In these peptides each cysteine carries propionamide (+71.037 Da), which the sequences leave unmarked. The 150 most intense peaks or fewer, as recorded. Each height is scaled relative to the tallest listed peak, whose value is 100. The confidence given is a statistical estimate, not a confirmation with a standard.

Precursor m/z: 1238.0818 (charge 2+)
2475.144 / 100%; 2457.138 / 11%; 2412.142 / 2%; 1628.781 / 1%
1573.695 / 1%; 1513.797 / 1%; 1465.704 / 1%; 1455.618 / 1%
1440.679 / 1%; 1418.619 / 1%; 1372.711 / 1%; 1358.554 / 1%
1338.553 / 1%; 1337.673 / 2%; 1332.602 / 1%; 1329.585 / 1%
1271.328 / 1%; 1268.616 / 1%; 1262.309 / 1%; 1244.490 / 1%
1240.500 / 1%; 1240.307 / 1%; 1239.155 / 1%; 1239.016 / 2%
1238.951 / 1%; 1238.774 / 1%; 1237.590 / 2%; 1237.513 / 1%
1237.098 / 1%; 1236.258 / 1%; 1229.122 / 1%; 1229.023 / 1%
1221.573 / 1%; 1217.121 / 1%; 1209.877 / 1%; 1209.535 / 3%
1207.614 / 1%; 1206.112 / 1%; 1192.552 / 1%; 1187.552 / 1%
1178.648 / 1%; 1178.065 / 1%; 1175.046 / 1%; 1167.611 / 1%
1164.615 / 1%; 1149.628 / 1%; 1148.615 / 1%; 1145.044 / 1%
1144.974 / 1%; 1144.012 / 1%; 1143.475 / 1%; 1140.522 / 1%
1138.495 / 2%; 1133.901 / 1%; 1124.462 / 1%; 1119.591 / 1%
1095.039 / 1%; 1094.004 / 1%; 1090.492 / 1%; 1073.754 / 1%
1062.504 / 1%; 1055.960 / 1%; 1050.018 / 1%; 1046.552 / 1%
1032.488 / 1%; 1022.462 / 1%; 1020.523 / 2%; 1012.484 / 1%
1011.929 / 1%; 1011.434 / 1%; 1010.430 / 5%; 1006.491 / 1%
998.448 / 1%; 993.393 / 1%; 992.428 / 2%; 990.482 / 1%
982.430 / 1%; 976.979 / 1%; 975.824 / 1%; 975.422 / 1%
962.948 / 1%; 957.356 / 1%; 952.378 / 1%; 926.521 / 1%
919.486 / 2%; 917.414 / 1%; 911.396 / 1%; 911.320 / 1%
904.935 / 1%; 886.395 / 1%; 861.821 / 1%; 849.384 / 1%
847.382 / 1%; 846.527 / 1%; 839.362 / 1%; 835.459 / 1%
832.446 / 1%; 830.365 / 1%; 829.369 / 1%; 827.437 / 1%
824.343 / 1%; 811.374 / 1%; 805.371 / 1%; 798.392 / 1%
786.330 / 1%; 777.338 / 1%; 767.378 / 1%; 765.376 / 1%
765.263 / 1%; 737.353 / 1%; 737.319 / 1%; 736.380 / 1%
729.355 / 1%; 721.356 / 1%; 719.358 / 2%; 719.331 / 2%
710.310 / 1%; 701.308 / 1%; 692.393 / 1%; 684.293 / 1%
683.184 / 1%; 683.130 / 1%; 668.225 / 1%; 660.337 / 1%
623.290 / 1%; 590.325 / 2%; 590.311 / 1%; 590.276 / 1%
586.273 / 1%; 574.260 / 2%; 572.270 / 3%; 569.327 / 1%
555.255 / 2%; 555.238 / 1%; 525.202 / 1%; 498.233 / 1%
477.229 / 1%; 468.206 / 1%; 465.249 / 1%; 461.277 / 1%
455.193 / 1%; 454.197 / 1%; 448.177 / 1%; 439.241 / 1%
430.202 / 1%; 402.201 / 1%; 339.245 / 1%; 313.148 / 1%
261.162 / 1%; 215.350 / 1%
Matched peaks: b9 1010.43, b6-H2O 572.27, b11 1209.54, y12 1337.67, b7 719.33, y6 719.36, b10 1138.50, y9 1020.52, y8 919.49, b9-H2O 992.43, y10 1119.59, b7-H2O 701.31, y7 832.45, y5 590.31, b8-NH3 830.37, b8 847.38, y21^2 1187.55, y4 461.28, y12-H2O^2 660.34, b6 590.28, y13 1465.70, y18^2 1050.02, y14 1628.78, b9 M+1 1011.43, b13 1455.62, b12-H2O 1338.55, b8-H2O 829.37
Leading candidate: TSTSNVEQYQAM[Oxidation]VTSLEESLNK
Confidence in the match: 90%
Elemental formula: C102H167N27O42S | Monoisotopic mass: 2474.1483 Da | Error: +0.3 ppm | Bond coverage: 15 of 21 | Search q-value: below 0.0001 | Taxon: Homo sapiens

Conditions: This sample is of Homo sapiens origin. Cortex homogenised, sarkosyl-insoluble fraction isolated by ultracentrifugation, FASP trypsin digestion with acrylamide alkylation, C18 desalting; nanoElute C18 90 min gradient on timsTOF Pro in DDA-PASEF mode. Conditions of this sample: material: cerebral cortex; clinical group: chronic traumatic encephalopathy; extract: sarkosyl-insoluble fraction. Digestion enzyme: trypsin. Instrument used: timsTOF Pro.